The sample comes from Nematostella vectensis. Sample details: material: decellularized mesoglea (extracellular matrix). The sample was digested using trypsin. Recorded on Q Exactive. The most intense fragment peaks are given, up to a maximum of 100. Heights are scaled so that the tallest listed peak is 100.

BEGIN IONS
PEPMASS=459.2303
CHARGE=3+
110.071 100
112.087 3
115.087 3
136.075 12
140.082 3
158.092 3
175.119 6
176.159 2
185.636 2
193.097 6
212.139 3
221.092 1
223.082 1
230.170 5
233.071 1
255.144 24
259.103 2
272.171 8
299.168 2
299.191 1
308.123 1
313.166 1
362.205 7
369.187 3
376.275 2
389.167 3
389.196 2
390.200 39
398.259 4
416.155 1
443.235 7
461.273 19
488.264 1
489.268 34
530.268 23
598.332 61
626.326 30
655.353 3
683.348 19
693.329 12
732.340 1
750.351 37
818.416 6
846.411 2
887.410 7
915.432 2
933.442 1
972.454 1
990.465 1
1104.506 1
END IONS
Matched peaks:
- Imm-H, 110.071
- Imm-R-NH3, 112.087
- Imm-Y, 136.075
- y1-NH3+, 158.092
- y1+, 175.119
- internal GY-CO, 193.097
- internal GY, 221.092
- cleaved tag, 230.170
- y2-NH3+, 255.144
- internal SGN, 259.103
- y2+, 272.171
- internal GYS, 308.123
- a1+, 362.205
- y3-NH3+, 369.187
- b1+, 390.200
- y4+, 443.235
- a2+, 461.273
- b2+, 489.268
- y5+, 530.268
- a3+, 598.332
- b3+, 626.326
- a4+, 655.353
- b4+, 683.348
- y6+, 693.329
- y7-H2O+, 732.340
- y7+, 750.351
- a5+, 818.416
- b5+, 846.411
- y8+, 887.410
- b6-H2O+, 915.432
- b6+, 933.442
- b7-H2O+, 972.454
- b7+, 990.465
- b8+, 1104.506
Sequence: (tmt)-C(cam)VHGYSGNPR
Confidence: 99%
Modifications: a TMT 6/10/11-plex tag on the N-terminus and carbamidomethylation on C1 | Share of listed intensity explained: 94% | Bonds covered: 9 of 9 | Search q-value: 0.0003 | Protein match: Perl (perl, A0A0F6QLW1) | Taxon: Nematostella vectensis